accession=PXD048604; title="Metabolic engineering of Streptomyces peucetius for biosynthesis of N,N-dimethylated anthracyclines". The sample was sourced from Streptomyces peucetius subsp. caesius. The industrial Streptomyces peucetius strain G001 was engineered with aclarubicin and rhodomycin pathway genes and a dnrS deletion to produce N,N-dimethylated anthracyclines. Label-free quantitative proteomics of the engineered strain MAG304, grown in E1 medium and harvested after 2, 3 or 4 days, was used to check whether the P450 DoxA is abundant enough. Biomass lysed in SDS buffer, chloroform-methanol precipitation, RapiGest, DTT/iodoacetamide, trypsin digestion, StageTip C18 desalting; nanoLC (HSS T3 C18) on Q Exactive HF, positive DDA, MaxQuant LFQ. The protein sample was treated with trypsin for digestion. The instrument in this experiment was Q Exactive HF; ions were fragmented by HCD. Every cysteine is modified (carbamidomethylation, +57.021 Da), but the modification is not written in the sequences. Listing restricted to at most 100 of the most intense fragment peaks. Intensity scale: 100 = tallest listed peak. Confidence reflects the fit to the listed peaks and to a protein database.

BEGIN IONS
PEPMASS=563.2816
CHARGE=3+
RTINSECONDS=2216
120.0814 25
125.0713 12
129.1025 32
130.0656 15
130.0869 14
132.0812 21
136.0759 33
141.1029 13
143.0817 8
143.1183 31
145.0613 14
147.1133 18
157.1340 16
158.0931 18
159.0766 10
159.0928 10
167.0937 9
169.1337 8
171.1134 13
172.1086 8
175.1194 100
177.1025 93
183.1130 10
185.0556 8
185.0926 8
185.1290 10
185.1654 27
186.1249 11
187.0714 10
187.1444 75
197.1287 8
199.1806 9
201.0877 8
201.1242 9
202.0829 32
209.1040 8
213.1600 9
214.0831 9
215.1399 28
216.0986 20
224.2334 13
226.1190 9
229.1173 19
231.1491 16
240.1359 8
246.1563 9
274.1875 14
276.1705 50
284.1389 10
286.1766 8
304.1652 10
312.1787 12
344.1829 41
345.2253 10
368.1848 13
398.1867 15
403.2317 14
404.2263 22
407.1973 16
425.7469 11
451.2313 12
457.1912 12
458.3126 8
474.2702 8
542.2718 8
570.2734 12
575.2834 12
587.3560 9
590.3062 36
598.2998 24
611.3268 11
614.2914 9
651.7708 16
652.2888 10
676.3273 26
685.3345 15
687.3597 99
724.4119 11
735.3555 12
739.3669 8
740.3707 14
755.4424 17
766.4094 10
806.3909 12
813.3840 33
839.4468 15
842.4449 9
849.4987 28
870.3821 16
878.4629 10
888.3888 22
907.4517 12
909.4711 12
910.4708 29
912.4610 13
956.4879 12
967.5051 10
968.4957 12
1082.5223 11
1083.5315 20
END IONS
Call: M(ox)TAHISSSGIPWQTR
ID confidence: 0.99
Formula: C72H114N22O23S; Theoretical neutral mass: 1686.8148 Da; Precursor mass error: +4.8 ppm; Intensity explained: 25%; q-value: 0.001; Precursor neutral mass: 1686.823 Da
Peak annotations:
mz,ion
175.1194,y1
276.1705,y2
404.2263,y3
590.3062,y4
687.3597,y5
344.1829,y5++
457.1912,b4
570.2734,b5
888.3888,b9
158.0931,y1-NH3
839.4468,y7-H2O
185.0926,b2-CH4SO
870.3821,b9-H2O
159.0928,imm(W)